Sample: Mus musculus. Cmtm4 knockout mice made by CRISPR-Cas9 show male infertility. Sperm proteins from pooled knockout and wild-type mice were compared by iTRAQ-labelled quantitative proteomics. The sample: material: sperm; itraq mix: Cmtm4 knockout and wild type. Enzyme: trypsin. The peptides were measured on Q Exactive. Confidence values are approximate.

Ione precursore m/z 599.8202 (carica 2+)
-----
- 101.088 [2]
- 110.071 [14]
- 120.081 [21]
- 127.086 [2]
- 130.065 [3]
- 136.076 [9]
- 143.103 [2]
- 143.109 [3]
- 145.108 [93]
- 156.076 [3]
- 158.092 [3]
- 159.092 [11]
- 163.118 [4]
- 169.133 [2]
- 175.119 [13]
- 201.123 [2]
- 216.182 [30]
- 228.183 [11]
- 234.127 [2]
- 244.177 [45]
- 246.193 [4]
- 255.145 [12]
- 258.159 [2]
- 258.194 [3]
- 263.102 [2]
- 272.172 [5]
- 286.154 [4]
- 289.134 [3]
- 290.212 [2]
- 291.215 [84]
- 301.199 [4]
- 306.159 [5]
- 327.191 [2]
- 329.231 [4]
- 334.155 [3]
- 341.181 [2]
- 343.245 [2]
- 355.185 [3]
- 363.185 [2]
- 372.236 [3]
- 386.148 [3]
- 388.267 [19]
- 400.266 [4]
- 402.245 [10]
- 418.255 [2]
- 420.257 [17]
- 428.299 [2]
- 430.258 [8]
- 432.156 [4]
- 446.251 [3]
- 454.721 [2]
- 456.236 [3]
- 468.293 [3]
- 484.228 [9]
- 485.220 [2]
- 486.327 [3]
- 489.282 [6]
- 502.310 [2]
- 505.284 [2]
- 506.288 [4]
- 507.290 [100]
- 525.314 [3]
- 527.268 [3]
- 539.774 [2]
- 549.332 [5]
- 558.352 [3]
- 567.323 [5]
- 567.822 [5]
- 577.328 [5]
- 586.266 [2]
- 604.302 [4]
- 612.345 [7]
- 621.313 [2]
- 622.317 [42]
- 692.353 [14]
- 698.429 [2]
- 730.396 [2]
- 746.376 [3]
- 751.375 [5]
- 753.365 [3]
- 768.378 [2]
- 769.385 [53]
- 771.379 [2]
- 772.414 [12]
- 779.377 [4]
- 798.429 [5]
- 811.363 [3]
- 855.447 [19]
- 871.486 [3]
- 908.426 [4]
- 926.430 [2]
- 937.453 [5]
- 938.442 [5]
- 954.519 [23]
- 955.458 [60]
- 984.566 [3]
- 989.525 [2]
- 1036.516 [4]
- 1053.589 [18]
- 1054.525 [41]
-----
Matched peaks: 291.215 y1, 420.257 y2, 507.290 y3, 622.317 y4, 769.385 y5, 955.458 y6, 244.177 b1, 430.258 b2, 577.328 b3, 692.353 b4, 779.377 b5, 908.426 b6, 402.245 y2-H2O, 489.282 y3-H2O, 604.302 y4-H2O, 751.375 y5-H2O, 937.453 y6-H2O, 938.442 y6-NH3, 216.182 a1, 549.332 a3, 263.102 internal FD, 306.159 internal WF-CO, 334.155 internal WF, 120.081 immonium F, 159.092 immonium W, 145.108 tag ion
Candidate: (+144.10)-VWFDSEK(+144.10) (prob. 99%)
Mods: an iTRAQ 4-plex tag on the N-terminus and an iTRAQ 4-plex tag on K7 | Calculated monoisotopic mass: 1197.6274 Da | Mass error: -1.3 ppm | Backbone bonds with an ion: 6 of 6 | Organism: Mus musculus | Measured neutral mass: 1197.626 Da | Residues whose order the peaks leave open: none